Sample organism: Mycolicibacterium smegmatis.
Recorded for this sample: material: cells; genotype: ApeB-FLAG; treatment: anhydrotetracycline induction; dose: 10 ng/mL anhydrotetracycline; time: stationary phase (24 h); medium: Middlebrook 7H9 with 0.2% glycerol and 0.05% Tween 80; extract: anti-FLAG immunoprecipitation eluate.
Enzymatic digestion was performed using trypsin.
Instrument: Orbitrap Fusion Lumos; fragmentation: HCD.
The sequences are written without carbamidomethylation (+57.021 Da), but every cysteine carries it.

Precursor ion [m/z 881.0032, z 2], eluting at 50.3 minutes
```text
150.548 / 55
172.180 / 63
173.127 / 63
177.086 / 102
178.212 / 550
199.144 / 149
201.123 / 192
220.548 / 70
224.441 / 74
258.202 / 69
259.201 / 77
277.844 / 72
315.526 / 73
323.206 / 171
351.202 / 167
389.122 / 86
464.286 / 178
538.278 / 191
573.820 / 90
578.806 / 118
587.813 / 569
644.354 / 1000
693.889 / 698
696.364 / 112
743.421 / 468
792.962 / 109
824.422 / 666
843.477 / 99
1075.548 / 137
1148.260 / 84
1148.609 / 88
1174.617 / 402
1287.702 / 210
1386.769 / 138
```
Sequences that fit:
- RPELAEQPPGVIVVVTG: 0.99
Intensity explained: 78%
Protein: Tuberculin related peptide (MSMEG_0834, A0QQQ0)
Observed mass: 1759.992 Da
Residues whose order the peaks leave open: R1-E6, P8-G10
Identified fragments: 177.086 (y2) | 696.364 (b6) | 824.422 (b7) | 1075.548 (b10) | 538.278 (b10(2+)) | 1174.617 (b11) | 587.813 (b11(2+)) | 1287.702 (b12) | 644.354 (b12(2+)) | 1386.769 (b13) | 693.889 (b13(2+)) | 743.421 (b14(2+)) | 792.962 (b15(2+)) | 843.477 (b16(2+)) | 578.806 (b11-H2O(2+)) | 173.127 (internal-VT-CO) | 199.144 (internal-VV) | 201.123 (internal-VT) | 351.202 (internal-PPGV) | 464.286 (internal-PPGVI)